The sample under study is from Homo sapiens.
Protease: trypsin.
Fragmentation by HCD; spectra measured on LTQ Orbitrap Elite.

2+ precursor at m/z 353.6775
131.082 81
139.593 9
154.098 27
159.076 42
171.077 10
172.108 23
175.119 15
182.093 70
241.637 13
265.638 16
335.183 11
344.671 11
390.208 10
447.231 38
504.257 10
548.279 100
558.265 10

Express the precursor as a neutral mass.
(m/z − 1.00728) × 2 = 705.340 Da.

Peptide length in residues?
It has 7 residues.

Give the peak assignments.
y1 +R 175.119; y3 +TN 390.208; y4 +G 447.231; y5 +T 548.279; b2 +SA 159.076; y5-18^2 265.638; a2 131.082; precursor-18^2 344.671

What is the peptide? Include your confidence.
* SATGTNR, 95%

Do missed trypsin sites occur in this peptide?
No site was missed.